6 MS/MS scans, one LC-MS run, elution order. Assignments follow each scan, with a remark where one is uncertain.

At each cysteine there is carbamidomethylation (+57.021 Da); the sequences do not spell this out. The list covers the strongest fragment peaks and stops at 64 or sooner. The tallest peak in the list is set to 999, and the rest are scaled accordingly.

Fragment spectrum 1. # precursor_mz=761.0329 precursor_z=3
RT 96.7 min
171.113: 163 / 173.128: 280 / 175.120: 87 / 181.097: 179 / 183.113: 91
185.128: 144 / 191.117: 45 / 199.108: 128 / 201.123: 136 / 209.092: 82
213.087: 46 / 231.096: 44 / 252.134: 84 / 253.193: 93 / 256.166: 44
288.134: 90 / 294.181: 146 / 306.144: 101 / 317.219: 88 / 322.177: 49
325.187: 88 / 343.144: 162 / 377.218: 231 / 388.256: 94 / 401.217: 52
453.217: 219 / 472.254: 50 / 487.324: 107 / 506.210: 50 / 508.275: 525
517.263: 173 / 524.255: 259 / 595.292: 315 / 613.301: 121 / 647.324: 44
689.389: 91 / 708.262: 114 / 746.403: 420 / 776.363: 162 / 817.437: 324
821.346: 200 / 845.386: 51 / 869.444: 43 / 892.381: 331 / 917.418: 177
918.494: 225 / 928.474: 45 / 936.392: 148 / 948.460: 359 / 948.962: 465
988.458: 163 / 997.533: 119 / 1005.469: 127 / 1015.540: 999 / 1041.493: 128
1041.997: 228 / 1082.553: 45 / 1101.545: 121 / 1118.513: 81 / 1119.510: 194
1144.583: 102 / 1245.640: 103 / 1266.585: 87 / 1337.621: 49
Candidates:
- EPIMAAYCVTEPTAGSDVAGIK isolated at M+1 0.99
Intensity explained: 57% | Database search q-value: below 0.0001
Annotation: {"1015.540": "y11", "508.275": "y11^2", "746.403": "y8", "817.437": "y9", "595.292": "b6-H2O", "173.128": "internal VT-CO", "524.255": "b5-H2O", "918.494": "y10", "453.217": "b4-H2O", "1119.510": "b10-H2O iso1", "171.113": "internal VA", "776.363": "b7", "936.392": "b8", "201.123": "internal VT", "199.108": "a2", "613.301": "b6", "997.533": "y11-H2O", "487.324": "y5", "1245.640": "y13", "1144.583": "y12", "306.144": "internal AAY", "388.256": "y4", "183.113": "internal VT-H2O", "689.389": "y7", "317.219": "y3", "209.092": "b2-H2O", "1118.513": "b10-H2O", "322.177": "b3-H2O", "213.087": "internal TE-H2O", "647.324": "internal PIMAAY", "231.096": "internal TE"}

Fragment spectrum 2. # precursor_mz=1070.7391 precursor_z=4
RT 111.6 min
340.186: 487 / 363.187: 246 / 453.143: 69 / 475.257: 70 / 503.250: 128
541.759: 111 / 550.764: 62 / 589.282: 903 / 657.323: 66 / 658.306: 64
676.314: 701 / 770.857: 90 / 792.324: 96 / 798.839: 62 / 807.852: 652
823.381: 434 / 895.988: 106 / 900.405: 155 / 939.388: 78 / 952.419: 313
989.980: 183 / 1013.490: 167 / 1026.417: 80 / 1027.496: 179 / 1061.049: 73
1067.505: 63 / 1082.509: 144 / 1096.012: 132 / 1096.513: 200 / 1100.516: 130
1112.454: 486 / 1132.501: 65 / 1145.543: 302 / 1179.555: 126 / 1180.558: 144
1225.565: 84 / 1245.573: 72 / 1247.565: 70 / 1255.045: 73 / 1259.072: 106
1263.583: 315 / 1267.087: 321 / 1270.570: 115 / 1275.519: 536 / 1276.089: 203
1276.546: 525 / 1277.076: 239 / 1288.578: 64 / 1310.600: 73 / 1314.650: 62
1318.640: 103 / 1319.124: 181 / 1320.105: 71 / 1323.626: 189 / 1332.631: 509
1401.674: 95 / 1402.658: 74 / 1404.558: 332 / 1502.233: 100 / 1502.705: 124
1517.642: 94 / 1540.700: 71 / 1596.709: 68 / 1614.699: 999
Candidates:
- GIAGDKDENISYPLTVHYCGVCTLPLEYCEFSPESEK isolated at M+2 0.99
Intensity explained: 75% | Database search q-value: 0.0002
Annotation: {"1614.699": "y13", "589.282": "y5", "676.314": "y6", "807.852": "y13^2", "1275.519": "y10", "1332.631": "b24^2", "340.186": "internal PLE", "1112.454": "y9", "823.381": "y7", "1404.558": "y11", "1267.087": "b23-H2O^2", "1263.583": "b12", "952.419": "y8", "1145.543": "b21^2", "363.187": "y3", "1276.089": "b23^2", "1096.513": "b20^2 iso1", "1323.626": "b24-H2O^2", "1013.490": "b10", "900.405": "b9", "1082.509": "b11-H2O", "1096.012": "b20^2", "1100.516": "b11", "503.250": "internal PLEY", "541.759": "b11-H2O^2", "792.324": "internal PLEYCE", "1517.642": "y12", "1225.565": "b22^2", "1245.573": "b12-H2O", "475.257": "internal YPLT", "453.143": "internal EYC", "657.323": "b7", "658.306": "y6-H2O", "1067.505": "b19^2", "550.764": "b11^2", "798.839": "y13-H2O^2"}

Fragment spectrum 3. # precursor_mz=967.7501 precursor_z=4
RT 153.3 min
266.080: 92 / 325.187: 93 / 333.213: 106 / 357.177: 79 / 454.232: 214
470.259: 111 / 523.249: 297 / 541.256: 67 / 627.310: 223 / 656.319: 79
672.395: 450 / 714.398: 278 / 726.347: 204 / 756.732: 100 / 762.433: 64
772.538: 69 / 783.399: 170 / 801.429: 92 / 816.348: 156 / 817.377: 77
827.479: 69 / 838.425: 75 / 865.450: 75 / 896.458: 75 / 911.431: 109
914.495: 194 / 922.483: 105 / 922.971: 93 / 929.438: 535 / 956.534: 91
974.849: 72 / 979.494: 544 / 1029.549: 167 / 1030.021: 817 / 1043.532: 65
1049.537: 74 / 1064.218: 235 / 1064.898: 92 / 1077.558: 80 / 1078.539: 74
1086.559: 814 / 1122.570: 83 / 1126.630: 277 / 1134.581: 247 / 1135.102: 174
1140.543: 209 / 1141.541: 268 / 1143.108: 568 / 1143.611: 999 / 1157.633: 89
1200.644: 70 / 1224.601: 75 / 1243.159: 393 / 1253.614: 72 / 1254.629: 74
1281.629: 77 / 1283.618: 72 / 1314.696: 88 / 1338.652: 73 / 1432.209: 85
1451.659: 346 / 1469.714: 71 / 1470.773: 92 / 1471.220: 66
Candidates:
- VAEGLGECLPNLESIILTNNAMQELKDLEPLESVK isolated at M+1 0.99
Intensity explained: 66% | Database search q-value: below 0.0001
Annotation: {"1143.611": "y20^2 iso1", "1030.021": "y18^2", "1086.559": "y19^2", "1143.108": "y20^2", "979.494": "y17^2", "929.438": "b9", "672.395": "y6", "1243.159": "y22^2", "1451.659": "b14-H2O", "1141.541": "b11 iso1", "1134.581": "y20-NH3^2", "454.232": "internal PNLE", "1140.543": "b11", "1029.549": "y9", "816.348": "b8", "470.259": "b5", "911.431": "b9-H2O", "333.213": "y3", "922.483": "y16^2", "325.187": "internal LPN", "801.429": "y7", "1157.633": "y10", "1077.558": "y19-H2O^2", "357.177": "b4", "656.319": "b7", "865.450": "y15^2", "1253.614": "b12", "1469.714": "b14", "541.256": "internal PNLES"}

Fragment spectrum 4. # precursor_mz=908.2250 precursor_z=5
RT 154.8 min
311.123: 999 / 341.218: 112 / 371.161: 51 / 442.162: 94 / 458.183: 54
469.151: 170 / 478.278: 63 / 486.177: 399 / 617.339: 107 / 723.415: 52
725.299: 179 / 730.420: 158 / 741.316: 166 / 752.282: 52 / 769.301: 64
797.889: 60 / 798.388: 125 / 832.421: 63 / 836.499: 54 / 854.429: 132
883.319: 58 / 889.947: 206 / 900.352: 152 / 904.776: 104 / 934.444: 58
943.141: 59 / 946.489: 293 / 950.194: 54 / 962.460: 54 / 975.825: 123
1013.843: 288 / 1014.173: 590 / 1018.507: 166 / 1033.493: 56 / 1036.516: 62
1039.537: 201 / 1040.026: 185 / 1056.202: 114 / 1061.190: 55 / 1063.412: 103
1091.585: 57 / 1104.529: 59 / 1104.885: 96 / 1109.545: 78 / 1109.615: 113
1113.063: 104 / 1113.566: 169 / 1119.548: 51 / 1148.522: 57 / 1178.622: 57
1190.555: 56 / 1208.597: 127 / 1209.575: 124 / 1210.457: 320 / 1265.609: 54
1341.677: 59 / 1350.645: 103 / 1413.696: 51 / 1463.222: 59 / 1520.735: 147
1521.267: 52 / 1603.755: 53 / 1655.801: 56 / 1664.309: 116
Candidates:
- NIIHGSDAVETAKEEIALWFKDDELVDWTPCNNPWMYE isolated at M+1 0.90
Intensity explained: 59% | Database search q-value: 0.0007
Annotation: {"311.123": "y2", "1014.173": "b27^3 iso1", "486.177": "internal PCNN", "1210.457": "y9", "946.489": "b18^2", "1013.843": "b27^3", "889.947": "b17^2", "1039.537": "b19^2", "725.299": "y5", "1113.566": "b20^2 iso1", "1018.507": "b10-H2O", "854.429": "b16^2", "1208.597": "b12", "798.388": "b15^2 iso1", "341.218": "b3", "904.776": "b24^3", "1113.063": "b20^2", "442.162": "y3", "1109.545": "b29^3", "478.278": "b4", "1036.516": "b10", "797.889": "b15^2", "1119.548": "b11-H2O"}

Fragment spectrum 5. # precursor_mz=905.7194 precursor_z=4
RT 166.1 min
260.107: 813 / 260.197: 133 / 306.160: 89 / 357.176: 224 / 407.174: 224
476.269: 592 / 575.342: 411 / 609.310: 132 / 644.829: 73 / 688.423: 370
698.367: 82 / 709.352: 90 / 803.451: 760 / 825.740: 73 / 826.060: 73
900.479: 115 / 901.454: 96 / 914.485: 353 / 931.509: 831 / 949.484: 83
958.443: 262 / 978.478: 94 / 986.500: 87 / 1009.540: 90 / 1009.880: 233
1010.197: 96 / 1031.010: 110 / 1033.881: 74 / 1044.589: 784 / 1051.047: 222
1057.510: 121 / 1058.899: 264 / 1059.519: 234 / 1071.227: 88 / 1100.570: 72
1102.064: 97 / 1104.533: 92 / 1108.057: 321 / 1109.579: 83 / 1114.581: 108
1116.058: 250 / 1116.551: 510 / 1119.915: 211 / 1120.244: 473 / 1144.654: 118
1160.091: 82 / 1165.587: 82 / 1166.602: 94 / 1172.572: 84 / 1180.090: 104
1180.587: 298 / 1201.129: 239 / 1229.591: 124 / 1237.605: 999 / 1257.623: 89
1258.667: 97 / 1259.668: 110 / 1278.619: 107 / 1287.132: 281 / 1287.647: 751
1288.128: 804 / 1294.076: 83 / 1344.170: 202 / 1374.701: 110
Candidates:
- MQFLGYHLNIAEVGARMEGLQDVIQDIVSEIK isolated at M+3 0.99
Intensity explained: 65% | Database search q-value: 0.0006
Annotation: {"1237.605": "b22^2", "931.509": "y8", "260.107": "b2", "1044.589": "y9", "803.451": "y7", "476.269": "y4", "1116.551": "b20^2 iso1", "1120.244": "y30^3 iso1", "575.342": "y5", "688.423": "y6", "914.485": "y8-NH3", "1180.587": "b21^2 iso1", "1287.132": "b23^2", "1116.058": "b20^2", "1059.519": "b19^2", "407.174": "b3", "357.176": "internal LQD", "1051.047": "y19^2", "1119.915": "y30^3", "260.197": "y2", "609.310": "b10^2", "900.479": "precursor-H2O^4", "1259.668": "y11 iso1", "1031.010": "b18^2", "1278.619": "b23-NH3^2", "1180.090": "b21^2", "1258.667": "y11", "1104.533": "b9", "709.352": "b12^2", "644.829": "b11^2", "1100.570": "y20^2"}

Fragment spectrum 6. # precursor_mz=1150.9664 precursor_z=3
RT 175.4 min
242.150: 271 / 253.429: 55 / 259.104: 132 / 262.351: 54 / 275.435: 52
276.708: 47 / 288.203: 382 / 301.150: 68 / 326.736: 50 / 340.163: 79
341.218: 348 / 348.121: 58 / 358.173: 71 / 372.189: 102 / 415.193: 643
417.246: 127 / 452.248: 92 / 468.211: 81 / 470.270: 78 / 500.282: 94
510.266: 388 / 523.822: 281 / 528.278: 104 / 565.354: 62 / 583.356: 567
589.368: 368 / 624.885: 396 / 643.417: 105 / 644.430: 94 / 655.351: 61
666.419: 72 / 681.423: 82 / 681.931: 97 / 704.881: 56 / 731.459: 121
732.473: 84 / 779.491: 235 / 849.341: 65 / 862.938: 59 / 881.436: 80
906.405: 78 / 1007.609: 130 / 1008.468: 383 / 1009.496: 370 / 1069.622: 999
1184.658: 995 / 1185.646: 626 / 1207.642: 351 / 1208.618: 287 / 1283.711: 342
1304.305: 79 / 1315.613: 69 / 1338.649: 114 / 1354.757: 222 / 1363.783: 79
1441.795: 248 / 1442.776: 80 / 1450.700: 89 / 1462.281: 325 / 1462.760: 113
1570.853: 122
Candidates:
- (carb)-LANKIPVVSVIAIMGTTEESAVDPLTDILELR 0.35
- another sequence or form 0.65
Annotation: {"1069.622": "y9", "1184.658": "y10", "583.356": "b5", "624.885": "b12^2", "288.203": "y2", "589.368": "b11^2", "1283.711": "y11", "523.822": "b10-H2O^2", "1441.795": "y13", "779.491": "b7", "1354.757": "y12", "417.246": "y3", "1570.853": "y14", "643.417": "y5", "681.423": "b13^2", "470.270": "b4", "565.354": "b5-H2O"}

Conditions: The sample is from Nematostella vectensis. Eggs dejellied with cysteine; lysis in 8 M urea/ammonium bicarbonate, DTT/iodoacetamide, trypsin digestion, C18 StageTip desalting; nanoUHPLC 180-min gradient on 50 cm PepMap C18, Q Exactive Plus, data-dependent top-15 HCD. Enzymatic digestion was performed using trypsin. The data were collected using HCD fragmentation.